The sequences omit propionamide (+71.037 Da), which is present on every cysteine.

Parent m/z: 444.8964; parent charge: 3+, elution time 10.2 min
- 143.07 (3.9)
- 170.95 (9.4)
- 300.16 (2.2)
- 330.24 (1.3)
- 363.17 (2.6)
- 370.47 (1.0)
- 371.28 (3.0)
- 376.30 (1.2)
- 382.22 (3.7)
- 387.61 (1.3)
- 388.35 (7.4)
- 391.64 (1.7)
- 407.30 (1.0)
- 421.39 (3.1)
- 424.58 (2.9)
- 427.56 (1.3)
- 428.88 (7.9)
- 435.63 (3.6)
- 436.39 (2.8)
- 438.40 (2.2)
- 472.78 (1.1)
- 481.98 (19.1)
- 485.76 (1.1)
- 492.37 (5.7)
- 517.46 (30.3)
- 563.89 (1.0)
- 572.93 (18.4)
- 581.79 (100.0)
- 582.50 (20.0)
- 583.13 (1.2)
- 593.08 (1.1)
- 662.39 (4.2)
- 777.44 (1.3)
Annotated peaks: a2 at 143.07, b2 at 170.95, b3 at 300.16, y3 at 363.17, b4 at 371.28, y11^3 at 388.35, y9^2 at 481.98, y4 at 492.37, y10^2 at 517.46, y11-18^2 at 572.93, y11^2 at 581.79, y6 at 662.39, y7 at 777.44
Top hit: AVEAGKDGLESTR (0.99)
PTMs: none; Chemical formula: C54H93N17O22; Precursor error: -0.6 ppm; Backbone bonds with an ion: 7 of 12; Source protein: phosphoenolpyruvate--glycerone phosphotransferase (dhaL, A0A4V1GM94); Residues: 164-176; Residues whose order the peaks leave open: A1-V2, G5-K6, G8-L9, S11-R13

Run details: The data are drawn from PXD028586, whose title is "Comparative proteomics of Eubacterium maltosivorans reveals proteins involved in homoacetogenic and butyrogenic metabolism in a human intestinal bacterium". The sample was sourced from Eubacterium maltosivorans. Cleaved with trypsin. Measured on LTQ Orbitrap (CID). The fragment scans are low resolution (about ±0.5 m/z).